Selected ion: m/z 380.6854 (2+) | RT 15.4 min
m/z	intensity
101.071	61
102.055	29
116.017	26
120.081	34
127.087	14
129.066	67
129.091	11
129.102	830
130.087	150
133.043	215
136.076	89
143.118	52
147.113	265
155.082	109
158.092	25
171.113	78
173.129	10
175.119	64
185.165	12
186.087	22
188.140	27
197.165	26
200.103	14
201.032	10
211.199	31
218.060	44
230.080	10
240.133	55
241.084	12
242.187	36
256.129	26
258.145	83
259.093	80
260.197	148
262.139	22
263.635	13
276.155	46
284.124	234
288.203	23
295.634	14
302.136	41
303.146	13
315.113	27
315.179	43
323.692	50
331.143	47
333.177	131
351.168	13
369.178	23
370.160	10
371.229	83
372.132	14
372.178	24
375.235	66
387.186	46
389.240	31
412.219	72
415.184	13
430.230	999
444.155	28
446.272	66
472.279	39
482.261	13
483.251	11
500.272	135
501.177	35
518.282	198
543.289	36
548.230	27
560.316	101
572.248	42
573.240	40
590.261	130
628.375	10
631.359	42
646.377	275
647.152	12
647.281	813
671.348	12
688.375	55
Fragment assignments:
430.230 y4
129.102 y1-H2O
647.281 y6
147.113 y1
284.124 int. PGE
133.043 imm. C(cam)
130.087 y1-NH3
333.177 y3
590.261 y5
155.082 int. PG
258.145 y2-H2O
171.113 b2
412.219 y4-H2O
143.118 a2
331.143 b3
276.155 y2
218.060 int. GC(+57.02)
572.248 y5-H2O
573.240 y5-NH3
102.055 imm. E
444.155 int. C(+57.02)PGE
315.113 int. GC(+57.02)P
372.132 int. GC(+57.02)PG
127.087 int. PG-CO
295.634 y5(2+)
303.146 a3
Likeliest peptide: IGC(+57.02)PGEK (confidence 99%)
Molecular formula: C31H53N9O11S
Calculated mass: 759.3585 Da
Precursor error: -3.0 ppm
Matched intensity: 65%
Protein: Thioredoxin reductase (trxB3, Q185M7)
Residues: 118-124
Species: Clostridioides difficile

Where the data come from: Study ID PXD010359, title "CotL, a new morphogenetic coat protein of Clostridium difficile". Source species: Clostridioides difficile 630. Sample details: strain: 630; material: spores; extract: total spore proteins, urea 8 M. Digestion enzyme: trypsin. The instrument was Q Exactive HF, and the fragmentation method was HCD.